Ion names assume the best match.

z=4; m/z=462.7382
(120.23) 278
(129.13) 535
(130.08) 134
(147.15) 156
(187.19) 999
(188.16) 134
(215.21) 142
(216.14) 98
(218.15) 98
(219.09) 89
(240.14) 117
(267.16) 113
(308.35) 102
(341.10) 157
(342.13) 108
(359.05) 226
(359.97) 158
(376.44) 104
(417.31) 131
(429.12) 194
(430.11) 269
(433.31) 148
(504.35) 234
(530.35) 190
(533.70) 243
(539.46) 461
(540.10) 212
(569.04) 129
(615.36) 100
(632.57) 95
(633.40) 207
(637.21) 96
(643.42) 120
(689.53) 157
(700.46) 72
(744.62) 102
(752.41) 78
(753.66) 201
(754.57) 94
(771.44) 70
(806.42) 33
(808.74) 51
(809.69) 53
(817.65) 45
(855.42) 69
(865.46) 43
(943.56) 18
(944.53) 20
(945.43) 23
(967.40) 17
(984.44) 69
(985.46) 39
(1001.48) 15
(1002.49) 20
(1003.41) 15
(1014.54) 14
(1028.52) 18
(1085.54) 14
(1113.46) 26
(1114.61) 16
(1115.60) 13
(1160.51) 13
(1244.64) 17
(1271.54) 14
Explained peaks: 147.15 is y1; 218.15 is y2; 433.31 is y4; 504.35 is y5; 633.40 is y6; 865.46 is y8; 689.53 is y12(2+); 753.66 is y13(2+); 817.65 is y14(2+); 215.21 is b2; 129.13 is y1-H2O; 615.36 is y6-H2O; 744.62 is y13-H2O(2+); 539.46 is y14-H2O(3+); 187.19 is a2
Call: TLQQLRQDCEEASKAK
Assignment confidence: 99%
Alternative assignments: none close
Modified residues: none; Formula: C75H130N24O28S; Monoisotopic mass: 1846.9207 Da; Precursor mass error: +1.6 ppm; Bonds covered: 9 of 15; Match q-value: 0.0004

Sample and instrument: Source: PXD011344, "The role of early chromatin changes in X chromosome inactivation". Material from Mus musculus was analysed. The sample: strain: TX1072 female embryonic stem cell line or derived clone; material: embryonic stem cell nuclear extract; extract: anti-FLAG immunoprecipitation, on-bead digest. Proteolysis: trypsin. The spectra come from Orbitrap Fusion, and fragmentation was by HCD. Fragment m/z values are accurate only to about 0.5.